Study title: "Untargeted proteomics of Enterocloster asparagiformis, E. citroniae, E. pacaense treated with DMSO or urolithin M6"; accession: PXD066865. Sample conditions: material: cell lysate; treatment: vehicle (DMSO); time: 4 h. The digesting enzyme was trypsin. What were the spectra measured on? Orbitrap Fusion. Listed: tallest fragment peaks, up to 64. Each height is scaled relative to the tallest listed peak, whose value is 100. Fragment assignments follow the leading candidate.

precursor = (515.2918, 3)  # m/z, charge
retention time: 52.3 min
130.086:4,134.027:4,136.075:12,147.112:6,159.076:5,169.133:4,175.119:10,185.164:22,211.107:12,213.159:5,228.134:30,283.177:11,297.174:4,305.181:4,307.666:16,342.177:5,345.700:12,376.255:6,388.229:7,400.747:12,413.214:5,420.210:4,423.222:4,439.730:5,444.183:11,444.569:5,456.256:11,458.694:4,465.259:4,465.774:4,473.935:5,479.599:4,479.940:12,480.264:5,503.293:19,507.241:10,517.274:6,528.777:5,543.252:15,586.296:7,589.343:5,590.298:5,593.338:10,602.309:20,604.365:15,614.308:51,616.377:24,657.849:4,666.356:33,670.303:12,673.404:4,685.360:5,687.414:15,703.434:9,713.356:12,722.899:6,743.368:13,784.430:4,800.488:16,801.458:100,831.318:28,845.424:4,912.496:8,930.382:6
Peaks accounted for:
m/z 175.119: y1+
m/z 388.229: y4+
m/z 517.274: y5+
m/z 307.666: y6++
m/z 743.368: y7+
m/z 528.777: y10++
m/z 602.309: y11++
m/z 666.356: y12++
m/z 722.899: y13++
m/z 213.159: b2+
m/z 673.404: b6+
m/z 465.774: b8++
m/z 657.849: y12-NH3++
m/z 185.164: a2+
Best candidate: VIKFNAKEPEAAAR
How sure: 0.99
Mods: none
Molecular formula: C69H114N20O20
Calculated monoisotopic mass: 1542.8518 Da
Error: +1.1 ppm
Matched intensity: 21%
Backbone bonds with an ion: 10 of 13
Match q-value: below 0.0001
From protein: NADPH-dependent butanol dehydrogenase (adh, C0D5Y6)
Observed mass: 1542.854 Da